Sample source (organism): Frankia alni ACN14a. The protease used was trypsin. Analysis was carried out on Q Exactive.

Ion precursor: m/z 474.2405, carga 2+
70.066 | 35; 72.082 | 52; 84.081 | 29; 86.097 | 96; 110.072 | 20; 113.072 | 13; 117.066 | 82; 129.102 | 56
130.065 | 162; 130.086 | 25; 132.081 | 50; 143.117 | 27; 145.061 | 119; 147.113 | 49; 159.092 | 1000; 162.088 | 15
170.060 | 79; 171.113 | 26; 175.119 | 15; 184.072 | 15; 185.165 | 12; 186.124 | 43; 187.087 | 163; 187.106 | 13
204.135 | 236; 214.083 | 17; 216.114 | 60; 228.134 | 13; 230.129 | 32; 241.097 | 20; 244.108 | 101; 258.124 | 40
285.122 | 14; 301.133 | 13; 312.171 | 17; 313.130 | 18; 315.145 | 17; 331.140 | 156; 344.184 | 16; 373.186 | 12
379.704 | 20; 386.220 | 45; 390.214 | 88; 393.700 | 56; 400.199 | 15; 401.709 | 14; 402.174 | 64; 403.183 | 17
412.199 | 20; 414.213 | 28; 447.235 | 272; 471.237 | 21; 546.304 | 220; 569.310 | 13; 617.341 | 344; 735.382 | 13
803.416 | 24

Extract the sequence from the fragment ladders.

The precursor, m/z 474.2405 with charge state 2+, has neutral mass 946.466 Da.

y series, C-terminal end first, starting from the mass of water plus a proton (19.018):
y1 147.113: +128.095 = K
y2 204.135: +57.022 = G
y3 390.214: +186.079 = W
y4 447.235: +57.021 = G
y5 546.304: +99.069 = V
y6 617.341: +71.037 = A
y7 803.416: +186.075 = W
The gap from the last y ion to the whole peptide (MH+) is 144.06, which corresponds to maybe G + S; order not shown

Starting from a proton (1.007), the b series reads from the N-terminus:
b2 145.061: +144.054 = maybe G + S; order not shown
b3 331.140: +186.079 = W
b4 402.174: +71.034 = A

Together the steps give <144.054>WAVGWGK, with each open stretch written as its mass.

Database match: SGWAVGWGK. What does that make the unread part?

SG accounts for the 144.054 gap (calc. 144.053).
Whole peptide: calculated 946.466 Da, measured 946.466.

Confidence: 99%
Marked peaks: {"y1": 147.113, "y2": 204.135, "y3": 390.214, "y4": 447.235, "y5": 546.304, "y6": 617.341, "y7": 803.416, "b2": 145.061, "b3": 331.140, "b4": 402.174, "y1-H2O": 129.102, "y1-NH3": 130.086, "y2-H2O": 186.124, "y2-NH3": 187.106, "y3-NH3": 373.186, "y7-NH3++": 393.700, "b3-H2O": 313.130, "a2": 117.066, "AV-CO internal": 143.117, "AV internal": 171.113, "GW-CO internal": 216.114, "AVG internal": 228.134, "WA-CO internal": 230.129, "GW internal": 244.108, "WA internal": 258.124, "GWA internal": 315.145, "VGWG internal": 400.199, "GWAV internal": 414.213, "V immonium": 72.082, "K-NH3 immonium": 84.081, "W immonium": 159.092}